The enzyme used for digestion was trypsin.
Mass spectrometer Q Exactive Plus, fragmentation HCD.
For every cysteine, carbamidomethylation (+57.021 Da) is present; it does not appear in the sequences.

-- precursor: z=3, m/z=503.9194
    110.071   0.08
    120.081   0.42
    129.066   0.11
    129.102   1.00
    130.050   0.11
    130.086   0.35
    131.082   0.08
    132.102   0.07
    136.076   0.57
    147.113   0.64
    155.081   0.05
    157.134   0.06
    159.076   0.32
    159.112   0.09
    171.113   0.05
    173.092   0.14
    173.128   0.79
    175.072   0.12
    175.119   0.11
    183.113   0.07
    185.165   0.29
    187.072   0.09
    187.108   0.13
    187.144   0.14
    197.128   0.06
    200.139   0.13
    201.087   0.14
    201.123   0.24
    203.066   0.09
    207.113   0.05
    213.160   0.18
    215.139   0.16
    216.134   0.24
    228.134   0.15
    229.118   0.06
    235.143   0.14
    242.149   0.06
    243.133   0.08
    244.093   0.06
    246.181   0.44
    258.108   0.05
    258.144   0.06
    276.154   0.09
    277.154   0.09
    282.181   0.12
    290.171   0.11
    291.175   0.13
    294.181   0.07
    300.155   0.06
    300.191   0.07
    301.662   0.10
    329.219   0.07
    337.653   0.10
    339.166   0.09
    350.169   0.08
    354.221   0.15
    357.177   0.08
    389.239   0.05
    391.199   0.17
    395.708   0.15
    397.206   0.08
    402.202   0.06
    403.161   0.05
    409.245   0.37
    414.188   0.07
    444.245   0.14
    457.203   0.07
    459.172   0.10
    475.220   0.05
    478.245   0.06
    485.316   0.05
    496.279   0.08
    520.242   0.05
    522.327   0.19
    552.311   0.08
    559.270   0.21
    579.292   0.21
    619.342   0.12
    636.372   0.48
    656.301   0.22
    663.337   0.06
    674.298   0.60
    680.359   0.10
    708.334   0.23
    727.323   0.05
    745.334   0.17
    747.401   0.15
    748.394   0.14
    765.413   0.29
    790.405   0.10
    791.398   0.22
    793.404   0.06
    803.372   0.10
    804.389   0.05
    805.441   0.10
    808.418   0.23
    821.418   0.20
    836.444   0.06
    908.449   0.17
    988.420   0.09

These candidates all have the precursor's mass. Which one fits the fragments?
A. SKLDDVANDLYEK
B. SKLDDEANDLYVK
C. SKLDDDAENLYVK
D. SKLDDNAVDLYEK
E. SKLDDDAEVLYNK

Chosen: C (SKLDDDAENLYVK).

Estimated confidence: 99%
Interpreted peaks:
mz,ion
129.102,y1-H2O
130.086,y1-NH3
136.076,imm. Y
147.113,y1
216.134,b2
246.181,y2
329.219,b3
337.653,b6^2
339.166,internal-ENL-H2O
357.177,internal-ENL
391.199,internal-NLY
409.245,y3
444.245,b4
459.172,internal-LDDD
520.242,internal-ENLY
522.327,y4
559.270,b5
619.342,y5-NH3
636.372,y5
674.298,b6
727.323,b7-H2O
745.334,b7
747.401,y6-H2O
748.394,y6-NH3
765.413,y6
836.444,y7
988.420,b9